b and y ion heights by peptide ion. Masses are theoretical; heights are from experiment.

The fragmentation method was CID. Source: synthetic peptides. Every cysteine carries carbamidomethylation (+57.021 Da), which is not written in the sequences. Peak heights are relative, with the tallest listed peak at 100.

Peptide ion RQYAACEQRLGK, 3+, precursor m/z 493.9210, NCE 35
147.113,4% "y1";
204.134,13% "y2";
224.619,3% "b3²⁺";
237.163,1% "y4²⁺";
260.137,11% "b4²⁺";
285.167,12% "b2";
295.656,14% "b5²⁺";
301.193,25% "y5²⁺";
317.218,12% "y3";
365.714,7% "y6²⁺";
375.671,3% "b6²⁺";
440.193,3% "b7²⁺";
445.729,52% "y7²⁺";
448.230,40% "b3";
473.319,34% "y4";
481.248,19% "y8²⁺";
516.766,5% "y9²⁺";
519.267,64% "b4";
582.272,84% "b9²⁺";
590.305,100% "b5";
598.298,7% "y10²⁺";
601.378,44% "y5";
638.814,29% "b10²⁺";
662.327,5% "y11²⁺";
667.325,96% "b11²⁺";
730.421,41% "y6";
750.335,15% "b6";
879.378,22% "b7";
890.451,19% "y7";
961.488,5% "y8";
1007.436,1% "b8"

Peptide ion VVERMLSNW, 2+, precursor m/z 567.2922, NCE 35
199.144,6% "b2";
205.097,49% "y1";
242.648,3% "b4²⁺";
319.140,15% "y2";
328.187,3% "b3";
403.703,1% "y6²⁺";
406.172,46% "y3";
465.247,20% "b8²⁺";
468.224,6% "y7²⁺";
484.288,8% "b4";
517.758,4% "y8²⁺";
519.256,7% "y4";
615.328,7% "b5";
650.297,4% "y5";
728.412,83% "b6";
806.398,7% "y6";
815.444,31% "b7";
929.487,100% "b8";
935.440,20% "y7"

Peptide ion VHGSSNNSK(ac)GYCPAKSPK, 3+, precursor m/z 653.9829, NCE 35
237.135,9% "b2";
294.156,1% "b3";
331.198,2% "y3";
504.253,3% "y9²⁺";
505.736,1% "b10²⁺";
587.268,3% "b11²⁺";
589.305,3% "y10²⁺";
627.382,7% "y6";
632.821,5% "y11²⁺";
746.864,2% "y13²⁺";
787.413,3% "y7";
790.380,3% "y14²⁺";
815.376,2% "b15²⁺";
833.896,7% "y15²⁺";
858.892,3% "b16²⁺";
862.407,100% "y16²⁺";
1007.498,4% "y9";
1010.465,1% "b10"

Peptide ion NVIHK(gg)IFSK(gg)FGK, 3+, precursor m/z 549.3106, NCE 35
204.134,5% "y2";
214.119,10% "b2";
232.634,5% "b4²⁺";
297.174,2% "y4²⁺";
327.203,7% "b3";
340.690,8% "y5²⁺";
351.203,18% "y3";
353.703,3% "b5²⁺";
410.245,13% "b6²⁺";
414.224,17% "y6²⁺";
464.262,12% "b4";
470.766,12% "y7²⁺";
483.780,25% "b7²⁺";
527.296,33% "b8²⁺";
591.835,7% "y8²⁺";
593.341,15% "y4";
648.365,19% "b9²⁺";
660.365,29% "y9²⁺";
680.373,39% "y5";
706.399,8% "b5";
716.907,100% "y10²⁺";
721.899,16% "b10²⁺";
750.410,10% "b11²⁺";
766.441,27% "y11²⁺";
819.484,5% "b6";
827.441,37% "y6";
940.525,3% "y7";
966.552,2% "b7"

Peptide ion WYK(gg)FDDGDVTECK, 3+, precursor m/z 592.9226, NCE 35
269.121,2% "y4²⁺";
307.143,9% "y2";
318.655,10% "y5²⁺";
350.150,9% "b2";
370.182,2% "b4²⁺";
376.168,5% "y6²⁺";
404.679,3% "y7²⁺";
427.695,5% "b5²⁺";
436.186,14% "y3";
462.192,17% "y8²⁺";
485.209,10% "b6²⁺";
513.719,4% "b7²⁺";
519.706,7% "y9²⁺";
537.234,100% "y4";
571.233,43% "b8²⁺";
620.767,30% "b9²⁺";
636.302,28% "y5";
671.291,19% "b10²⁺";
714.309,70% "y11²⁺";
735.812,7% "b11²⁺";
739.356,5% "b4";
751.329,11% "y6";
795.841,21% "y12²⁺";
808.351,11% "y7";
815.828,5% "b12²⁺";
854.383,7% "b5";
923.378,18% "y8";
969.410,4% "b6";
1038.404,5% "y9";
1141.458,5% "b8"

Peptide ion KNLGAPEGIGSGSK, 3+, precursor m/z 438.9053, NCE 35
147.113,4% "y1";
218.114,1% "y5²⁺";
234.145,4% "y2";
242.648,2% "b5²⁺";
243.145,2% "b2";
274.656,9% "y6²⁺";
291.166,21% "y3";
303.166,22% "y7²⁺";
355.695,29% "b7²⁺";
356.229,19% "b3";
367.688,1% "y8²⁺";
378.198,16% "y4";
384.206,23% "b8²⁺";
413.251,7% "b4";
416.214,100% "y9²⁺";
435.220,4% "y5";
451.733,2% "y10²⁺";
469.259,17% "b10²⁺";
480.243,4% "y11²⁺";
484.288,86% "b5";
512.775,6% "b11²⁺";
536.785,1% "y12²⁺";
541.285,3% "b12²⁺";
548.304,27% "y6";
581.341,1% "b6";
584.801,5% "b13²⁺";
593.807,6% "y13²⁺";
605.325,49% "y7";
710.383,18% "b7";
734.368,6% "y8";
767.405,23% "b8"

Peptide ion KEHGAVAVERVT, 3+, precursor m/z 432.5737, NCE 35
219.134,2% "y2";
226.616,2% "b4²⁺";
262.135,10% "b5²⁺";
302.177,26% "y5²⁺";
311.669,58% "b6²⁺";
337.695,18% "y6²⁺";
347.188,100% "b7²⁺";
375.235,16% "y3";
387.229,11% "y7²⁺";
395.204,5% "b3";
396.722,88% "b8²⁺";
451.259,2% "y9²⁺";
452.225,5% "b4";
461.243,18% "b9²⁺";
504.278,81% "y4";
519.788,7% "y10²⁺";
523.262,18% "b5";
539.294,12% "b10²⁺";
584.309,9% "y11²⁺";
588.828,28% "b11²⁺";
603.346,58% "y5";
622.331,22% "b6";
674.383,41% "y6";
693.368,17% "b7";
773.452,3% "y7"

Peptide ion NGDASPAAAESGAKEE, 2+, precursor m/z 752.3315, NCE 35
277.103,3% "y2";
287.099,5% "b3";
358.136,7% "b4";
405.198,13% "y3";
410.688,3% "y8²⁺";
445.168,16% "b5";
446.206,4% "y9²⁺";
476.235,3% "y4";
530.251,7% "y11²⁺";
533.257,11% "y5";
542.221,2% "b6";
573.767,4% "y12²⁺";
609.286,3% "y13²⁺";
613.258,7% "b7";
614.284,3% "b14²⁺";
620.289,30% "y6";
666.799,11% "y14²⁺";
678.805,57% "b15²⁺";
684.295,10% "b8";
695.310,12% "y15²⁺";
820.368,26% "y8";
884.374,16% "b10";
891.405,14% "y9";
962.443,3% "y10";
971.406,6% "b11";
1028.428,4% "b12";
1059.495,100% "y11";
1099.465,13% "b13";
1146.527,28% "y12";
1217.564,14% "y13";
1227.560,11% "b14";
1332.591,2% "y14"

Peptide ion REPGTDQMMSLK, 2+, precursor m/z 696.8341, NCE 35
260.197,9% "y2";
286.151,24% "b2";
347.229,22% "y3";
383.204,2% "b3";
392.683,3% "b7²⁺";
440.225,3% "b4";
458.203,12% "b8²⁺";
477.225,1% "y8²⁺";
478.269,16% "y4";
505.736,2% "y9²⁺";
523.723,10% "b9²⁺";
541.273,6% "b5";
554.262,4% "y10²⁺";
567.239,19% "b10²⁺";
609.310,10% "y5";
623.781,4% "b11²⁺";
656.300,100% "b6";
737.368,51% "y6";
784.358,28% "b7";
852.395,6% "y7";
915.399,40% "b8";
953.443,2% "y8";
1010.465,1% "y9";
1046.439,45% "b9";
1107.517,37% "y10";
1133.471,37% "b10";
1236.560,5% "y11";
1246.555,50% "b11"

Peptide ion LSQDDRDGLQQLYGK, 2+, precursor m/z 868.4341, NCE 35
329.182,2% "b3";
367.198,44% "y3";
415.686,4% "b7²⁺";
444.209,11% "b4";
480.282,31% "y4";
500.738,2% "b9²⁺";
511.269,4% "y9²⁺";
559.236,14% "b5";
564.768,15% "b10²⁺";
589.320,15% "y10²⁺";
608.340,20% "y5";
628.797,29% "b11²⁺";
646.833,44% "y11²⁺";
685.339,14% "b12²⁺";
704.347,11% "y12²⁺";
715.337,13% "b6";
736.399,21% "y6";
766.871,8% "b13²⁺";
768.376,24% "y13²⁺";
795.381,25% "b14²⁺";
811.892,27% "y14²⁺";
830.364,91% "b7";
849.483,12% "y7";
887.385,9% "b8";
906.504,100% "y8";
1000.469,29% "b9";
1021.531,13% "y9";
1128.528,46% "b10";
1177.632,46% "y10";
1256.587,40% "b11";
1292.659,20% "y11";
1369.671,69% "b12";
1407.686,8% "y12";
1532.734,47% "b13";
1589.755,13% "b14"

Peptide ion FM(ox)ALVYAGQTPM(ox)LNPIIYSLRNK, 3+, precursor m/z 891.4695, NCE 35
295.111,3% "b2";
366.148,6% "b3";
417.257,1% "y3";
447.264,2% "y7²⁺";
479.232,6% "b4";
530.341,1% "y4";
552.332,4% "y9²⁺";
578.301,12% "b5";
609.354,1% "y10²⁺";
617.373,4% "y5";
665.896,2% "y11²⁺";
739.413,2% "y12²⁺";
741.364,9% "b6";
780.436,5% "y6";
787.940,14% "y13²⁺";
812.401,12% "b7";
838.464,22% "y14²⁺";
869.423,21% "b8";
902.493,3% "y15²⁺";
931.004,55% "y16²⁺";
966.522,40% "y17²⁺";
997.481,10% "b9";
1048.054,100% "y18²⁺";
1097.588,60% "y19²⁺";
1098.529,15% "b10";
1103.657,3% "y9";
1154.130,20% "y20²⁺";
1189.649,46% "y21²⁺";
1195.582,1% "b11";
1206.626,2% "b21²⁺";
1263.648,4% "b22²⁺"

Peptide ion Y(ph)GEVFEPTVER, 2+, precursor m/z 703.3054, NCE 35
301.058,31% "b2";
304.162,9% "y2";
403.230,2% "y3";
430.101,15% "b3";
439.224,1% "y7²⁺";
504.278,2% "y4";
529.169,27% "b4";
553.280,2% "y9²⁺";
581.791,6% "y10²⁺";
601.330,100% "y5";
676.238,40% "b5";
730.373,59% "y6";
805.280,54% "b6";
877.441,95% "y7";
902.333,2% "b7";
976.510,29% "y8";
1003.381,2% "b8";
1102.449,10% "b9";
1105.552,1% "y9";
1162.574,4% "y10";
1231.492,4% "b10"

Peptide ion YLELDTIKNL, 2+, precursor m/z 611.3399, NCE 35
246.145,18% "y2";
277.155,24% "b2";
374.240,23% "y3";
406.197,16% "b3";
408.745,1% "y7²⁺";
473.266,2% "y8²⁺";
487.324,9% "y4";
488.771,5% "b8²⁺";
519.281,11% "b4";
529.808,3% "y9²⁺";
545.793,49% "b9²⁺";
588.372,100% "y5";
634.308,8% "b5";
703.398,23% "y6";
735.356,8% "b6";
816.483,22% "y7";
848.440,33% "b7";
945.525,47% "y8";
976.535,26% "b8";
1058.609,2% "y9";
1090.578,13% "b9"